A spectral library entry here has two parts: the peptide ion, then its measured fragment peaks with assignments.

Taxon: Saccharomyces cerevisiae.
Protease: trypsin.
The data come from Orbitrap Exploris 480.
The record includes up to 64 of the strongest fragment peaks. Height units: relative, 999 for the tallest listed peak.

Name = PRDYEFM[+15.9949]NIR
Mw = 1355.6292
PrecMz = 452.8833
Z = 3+
m/z intensità assegnazione
101.071 98
102.055 251 immonium E
110.072 269
116.071 124
120.081 999 immonium F
127.362 70
129.102 345
130.087 159
136.075 479 immonium Y
143.118 444
147.113 200
157.133 115
158.093 84 y1-NH3
171.113 135
173.128 142
175.119 365 y1
187.144 223
200.141 72
201.123 115
214.087 91
252.632 149
254.161 97 b2
262.634 92
267.638 246
288.204 172 y2
312.178 421
317.154 255
331.155 160 b5^2+
356.892 180
369.135 71
369.187 348 b3
374.902 261
381.684 293
385.220 114 y3-NH3
402.245 413 y3
416.860 288
425.549 161
431.556 139
434.870 197
458.265 115
468.260 76
485.282 420 y4-CH4SO
504.259 158 a4
524.256 80
532.254 297 b4
549.283 248 y4
632.352 171 y5-CH4SO
633.311 314
661.292 658 b5
663.362 93
696.356 110 y5
762.353 96
780.372 117 a6
783.345 102
790.360 123 b6-H2O
791.410 83
808.368 203 b6
Probability: 99%

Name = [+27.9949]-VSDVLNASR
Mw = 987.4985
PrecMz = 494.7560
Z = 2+
m/z intensità assegnazione
100.076 98 a1
102.055 83
110.072 42
120.081 55
128.071 55 b1
129.102 138
130.086 34
136.076 183
147.113 42
157.134 37
158.093 59 y1-NH3
175.119 308 y1
183.150 40
185.056 49 internal-SD-H2O
187.108 82 a2
187.144 48
197.092 216 b2-H2O
201.124 37
203.066 68 internal-SD
215.102 103 b2
215.139 43
229.119 43
245.126 45 y2-NH3
249.160 47
262.151 72 y2
274.187 175
284.124 60
294.112 53
302.137 53 a3
312.119 396 b3-H2O
330.129 216 b3
333.188 99 y3
383.194 34
384.225 60
401.204 41 a4
429.197 83 b4
438.239 45
443.261 65
447.231 477 y4
467.224 170
485.749 70 p-H2O^2+
497.308 35
498.314 51
519.307 69
542.303 46 y5-H2O
543.291 69 y5-NH3
560.314 999 y5
580.307 161
581.312 222
627.355 45
630.391 43
634.332 49
659.383 262 y6
677.402 66
686.394 36
693.392 49
694.395 55
728.400 44
747.414 47
774.409 222 y7
795.443 65
875.465 53
924.486 34
925.488 46
Probability: 90%